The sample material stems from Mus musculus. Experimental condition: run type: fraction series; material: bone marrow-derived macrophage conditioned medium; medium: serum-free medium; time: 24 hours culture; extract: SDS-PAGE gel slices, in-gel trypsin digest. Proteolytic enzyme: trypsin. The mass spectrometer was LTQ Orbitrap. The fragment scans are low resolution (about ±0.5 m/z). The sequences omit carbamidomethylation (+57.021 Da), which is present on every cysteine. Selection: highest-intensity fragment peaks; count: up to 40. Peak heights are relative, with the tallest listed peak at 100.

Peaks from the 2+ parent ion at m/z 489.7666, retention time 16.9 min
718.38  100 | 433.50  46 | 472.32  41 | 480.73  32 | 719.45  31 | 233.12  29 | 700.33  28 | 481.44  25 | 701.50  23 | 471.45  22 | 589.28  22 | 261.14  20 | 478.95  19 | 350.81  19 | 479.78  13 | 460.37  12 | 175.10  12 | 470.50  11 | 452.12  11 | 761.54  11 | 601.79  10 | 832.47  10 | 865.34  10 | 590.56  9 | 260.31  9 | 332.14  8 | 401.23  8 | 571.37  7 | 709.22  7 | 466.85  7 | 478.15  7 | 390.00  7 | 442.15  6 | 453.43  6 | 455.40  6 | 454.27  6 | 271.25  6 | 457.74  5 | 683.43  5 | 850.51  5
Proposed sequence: LFEEKANK
Est. probability: 99%
Other possibilities: n/a
Precursor error: +0.5 ppm | Bond coverage: 6 of 7 | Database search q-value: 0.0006
Explained peaks: 233.12 [a2] | 261.14 [y2 or b2] | 332.14 [y3] | 350.81 [y6-18^2 or b6-18^2] | 433.50 [y7^2] | 460.37 [y4] | 480.73 [precursor-18^2] | 571.37 [y5-18] | 589.28 [y5] | 700.33 [b6-18 or y6-18] | 718.38 [y6] | 719.45 [y6 M+1] | 832.47 [b7] | 865.34 [y7]